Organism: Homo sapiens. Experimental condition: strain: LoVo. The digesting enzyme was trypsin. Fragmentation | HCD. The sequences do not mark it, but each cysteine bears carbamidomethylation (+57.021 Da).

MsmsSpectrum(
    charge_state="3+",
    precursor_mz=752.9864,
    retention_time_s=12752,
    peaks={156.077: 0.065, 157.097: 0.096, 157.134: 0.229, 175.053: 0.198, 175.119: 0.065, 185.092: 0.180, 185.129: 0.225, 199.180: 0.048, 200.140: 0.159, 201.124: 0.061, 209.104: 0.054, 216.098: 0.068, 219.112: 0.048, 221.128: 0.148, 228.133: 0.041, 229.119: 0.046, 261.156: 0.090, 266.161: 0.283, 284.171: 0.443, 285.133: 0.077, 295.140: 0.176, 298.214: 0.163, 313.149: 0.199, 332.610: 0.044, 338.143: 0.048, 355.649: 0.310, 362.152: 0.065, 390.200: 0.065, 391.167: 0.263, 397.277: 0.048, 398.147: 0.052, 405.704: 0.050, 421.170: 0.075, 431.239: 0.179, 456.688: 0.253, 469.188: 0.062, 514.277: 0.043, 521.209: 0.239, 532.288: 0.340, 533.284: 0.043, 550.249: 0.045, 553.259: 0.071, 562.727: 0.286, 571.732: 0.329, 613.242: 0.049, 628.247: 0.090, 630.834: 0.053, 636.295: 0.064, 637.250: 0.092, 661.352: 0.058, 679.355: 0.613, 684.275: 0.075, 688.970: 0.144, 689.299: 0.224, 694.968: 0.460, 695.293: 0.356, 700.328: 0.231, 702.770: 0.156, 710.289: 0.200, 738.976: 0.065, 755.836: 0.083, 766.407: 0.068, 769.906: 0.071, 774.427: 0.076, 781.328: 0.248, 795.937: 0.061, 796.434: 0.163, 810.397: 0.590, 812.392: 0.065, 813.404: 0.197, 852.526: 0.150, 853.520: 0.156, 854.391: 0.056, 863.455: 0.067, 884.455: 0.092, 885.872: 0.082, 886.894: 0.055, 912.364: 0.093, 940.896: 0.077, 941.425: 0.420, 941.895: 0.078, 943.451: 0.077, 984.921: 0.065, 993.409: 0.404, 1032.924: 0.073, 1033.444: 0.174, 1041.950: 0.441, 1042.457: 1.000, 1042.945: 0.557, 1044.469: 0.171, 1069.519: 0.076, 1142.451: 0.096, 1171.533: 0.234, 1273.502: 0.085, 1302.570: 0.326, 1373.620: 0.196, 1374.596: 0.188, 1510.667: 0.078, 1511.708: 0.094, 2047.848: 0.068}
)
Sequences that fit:
- [+43.0058]-MPSQMEHAMETMMFTFHK | 0.99
Molecular formula: C96H145N25O28S5; Precursor error: +3.5 ppm; Explained intensity: 41%; Cleavages seen: 11 of 17; From protein: Protein S100-A10 (S100A10, P60903); Taxon: Homo sapiens; Measured neutral mass: 2255.937 Da
Annotated peaks: 175.053 [b1]; 266.161 [y2-H2O]; 284.171 [y2]; 295.140 [int(PSQ-H2O)]; 313.149 [int(PSQ)]; 338.143 [int(EHA)]; 398.147 [int(MEH)]; 405.704 [y6^2+]; 431.239 [y3]; 469.188 [b4-H2O]; 514.277 [y4-H2O]; 532.288 [y4]; 661.352 [y5-H2O]; 679.355 [y5]; 694.968 [y17^3+]; 710.289 [int(PSQMEH)]; 755.836 [y12^2+]; 810.397 [y6]; 885.872 [y14^2+]; 940.896 [y15-H2O^2+]; 1033.444 [y17-NH3^2+]; 1041.950 [y17^2+]; 1042.457 [y17^2+ isotope]; 1171.533 [y9]; 1302.570 [y10]; 1373.620 [y11]; 1510.667 [y12]